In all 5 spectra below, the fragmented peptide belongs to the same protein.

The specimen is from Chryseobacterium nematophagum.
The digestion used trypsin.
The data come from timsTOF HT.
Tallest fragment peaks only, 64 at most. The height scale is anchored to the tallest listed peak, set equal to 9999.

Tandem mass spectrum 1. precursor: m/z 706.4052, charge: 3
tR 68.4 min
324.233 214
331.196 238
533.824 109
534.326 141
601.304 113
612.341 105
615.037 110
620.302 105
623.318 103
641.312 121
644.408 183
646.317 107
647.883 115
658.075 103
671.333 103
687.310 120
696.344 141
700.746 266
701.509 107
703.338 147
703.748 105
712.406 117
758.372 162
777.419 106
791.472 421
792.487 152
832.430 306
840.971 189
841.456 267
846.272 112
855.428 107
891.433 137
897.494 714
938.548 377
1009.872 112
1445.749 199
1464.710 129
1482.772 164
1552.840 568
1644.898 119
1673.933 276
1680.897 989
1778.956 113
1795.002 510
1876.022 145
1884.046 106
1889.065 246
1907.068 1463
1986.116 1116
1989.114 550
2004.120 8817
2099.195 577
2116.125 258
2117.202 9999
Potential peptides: {"IPIIQEEVEKFFGKKPSK": "99%"}
Fragment assignments: 331.196 = y3 | 644.408 = y6 | 791.472 = y7 | 938.548 = y8 | 533.824 = y9++ | 647.883 = y11++ | 712.406 = y12++ | 1552.840 = y13 | 1680.897 = y14 | 897.494 = y15++ | 1907.068 = y16 | 2004.120 = y17 | 324.233 = b3 | 1884.046 = b16 | 832.430 = y14-NH3++ | 1889.065 = y16-H2O | 1986.116 = y17-H2O | 2117.202 = prec | 534.326 = y9++ iso1

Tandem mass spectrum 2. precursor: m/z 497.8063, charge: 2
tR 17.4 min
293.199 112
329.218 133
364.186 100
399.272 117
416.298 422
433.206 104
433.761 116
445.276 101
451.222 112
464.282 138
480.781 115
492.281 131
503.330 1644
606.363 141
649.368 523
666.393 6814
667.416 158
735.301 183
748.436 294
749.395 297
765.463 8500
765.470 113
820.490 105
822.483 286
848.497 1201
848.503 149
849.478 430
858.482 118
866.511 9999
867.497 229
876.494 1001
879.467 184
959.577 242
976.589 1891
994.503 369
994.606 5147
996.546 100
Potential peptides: {"KTVYSIKR": "99%"}
Fragment assignments: 416.298 = y3 | 503.330 = y4 | 666.393 = y5 | 765.463 = y6 | 866.511 = y7 | 433.761 = y7++ | 329.218 = b3 | 492.281 = b4 | 820.490 = b7 | 399.272 = y3-NH3 | 649.368 = y5-NH3 | 748.436 = y6-NH3 | 848.497 = y7-H2O | 849.478 = y7-NH3 | 994.606 = prec | 364.186 = internal-TVY | 451.222 = internal-TVYS

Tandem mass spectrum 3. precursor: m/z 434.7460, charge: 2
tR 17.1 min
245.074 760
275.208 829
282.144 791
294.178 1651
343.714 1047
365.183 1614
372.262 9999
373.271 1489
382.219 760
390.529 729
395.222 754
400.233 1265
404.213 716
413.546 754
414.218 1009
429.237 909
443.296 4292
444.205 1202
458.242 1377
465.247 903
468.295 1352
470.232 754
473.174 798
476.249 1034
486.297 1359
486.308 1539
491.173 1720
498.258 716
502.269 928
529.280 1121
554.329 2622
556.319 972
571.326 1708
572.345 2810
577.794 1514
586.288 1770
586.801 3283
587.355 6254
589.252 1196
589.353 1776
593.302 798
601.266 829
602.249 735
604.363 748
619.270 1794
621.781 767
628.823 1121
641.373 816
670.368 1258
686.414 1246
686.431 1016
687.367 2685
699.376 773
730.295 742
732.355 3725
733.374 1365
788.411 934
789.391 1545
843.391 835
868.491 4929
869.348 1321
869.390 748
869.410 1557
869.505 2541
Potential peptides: {"(pyro)-QAVTNPKK": "99%"}
Fragment assignments: 275.208 = y2 | 372.262 = y3 | 486.308 = y4 | 587.355 = y5 | 294.178 = y5++ | 686.414 = y6 | 343.714 = y6++ | 282.144 = b3 | 468.295 = y4-H2O | 365.183 = b4-H2O | 868.491 = prec

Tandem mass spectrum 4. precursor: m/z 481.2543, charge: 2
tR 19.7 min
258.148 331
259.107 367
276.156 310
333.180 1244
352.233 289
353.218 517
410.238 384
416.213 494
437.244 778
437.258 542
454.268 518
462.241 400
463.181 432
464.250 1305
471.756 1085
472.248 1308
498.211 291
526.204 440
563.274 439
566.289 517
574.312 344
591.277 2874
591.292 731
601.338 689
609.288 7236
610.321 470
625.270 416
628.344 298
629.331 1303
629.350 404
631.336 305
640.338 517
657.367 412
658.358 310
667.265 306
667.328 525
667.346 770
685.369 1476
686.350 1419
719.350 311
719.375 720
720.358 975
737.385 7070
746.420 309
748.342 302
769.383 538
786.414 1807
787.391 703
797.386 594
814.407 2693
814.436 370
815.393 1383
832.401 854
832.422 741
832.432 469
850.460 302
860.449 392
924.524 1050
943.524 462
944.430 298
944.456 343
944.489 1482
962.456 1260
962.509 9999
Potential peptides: {"(pyro)-QLKEFGEK": "99%"}
Fragment assignments: 276.156 = y2 | 333.180 = y3 | 609.288 = y5 | 737.385 = y6 | 850.460 = y7 | 353.218 = b3 | 629.331 = b5 | 686.350 = b6 | 815.393 = b7 | 258.148 = y2-H2O | 462.241 = y4-H2O | 591.277 = y5-H2O | 719.375 = y6-H2O | 720.358 = y6-NH3 | 464.250 = b4-H2O | 797.386 = b7-H2O | 601.338 = a5 | 658.358 = a6 | 472.248 = prec-H2O++ | 463.181 = internal-EFGE

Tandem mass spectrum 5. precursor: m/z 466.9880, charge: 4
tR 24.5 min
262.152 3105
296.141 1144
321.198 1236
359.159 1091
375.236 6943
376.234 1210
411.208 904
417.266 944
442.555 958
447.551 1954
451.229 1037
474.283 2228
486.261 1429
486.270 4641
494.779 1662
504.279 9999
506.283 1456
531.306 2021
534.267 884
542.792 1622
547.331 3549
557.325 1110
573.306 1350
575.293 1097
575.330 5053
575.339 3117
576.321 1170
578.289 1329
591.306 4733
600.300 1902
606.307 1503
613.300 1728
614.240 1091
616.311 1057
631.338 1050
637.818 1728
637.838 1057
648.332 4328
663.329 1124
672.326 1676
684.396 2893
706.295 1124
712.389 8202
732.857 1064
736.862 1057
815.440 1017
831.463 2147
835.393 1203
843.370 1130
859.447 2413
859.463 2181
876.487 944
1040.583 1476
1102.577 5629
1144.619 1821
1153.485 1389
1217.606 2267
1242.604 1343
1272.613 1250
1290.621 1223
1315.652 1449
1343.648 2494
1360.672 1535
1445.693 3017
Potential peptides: {"RFIGTHFKDDGSEISR": "99%"}
Fragment assignments: 262.152 = y2 | 375.236 = y3 | 504.279 = y4 | 591.306 = y5 | 648.332 = y6 | 1290.621 = y11 | 417.266 = b3 | 474.283 = b4 | 575.330 = b5 | 712.389 = b6 | 859.463 = b7 | 1102.577 = b9 | 1217.606 = b10 | 637.818 = b11++ | 486.270 = y4-H2O | 573.306 = y5-H2O | 1272.613 = y11-H2O | 557.325 = b5-H2O | 542.792 = b9-H2O++ | 600.300 = b10-H2O++ | 1343.648 = b12-H2O | 672.326 = b12-H2O++ | 684.396 = a6 | 831.463 = a7 | 359.159 = internal-KDD

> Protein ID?
Chaperone protein DnaK (dnaK, A0A3M7LBM4).

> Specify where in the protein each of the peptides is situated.
QAVTNPKK (57-64), KTVYSIKR (64-71), RFIGTHFKDDGSEISR (71-86), IPIIQEEVEKFFGKKPSK (340-357), QLKEFGEK (543-550).

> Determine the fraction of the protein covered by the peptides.
9%, that is 56 of 630 residues.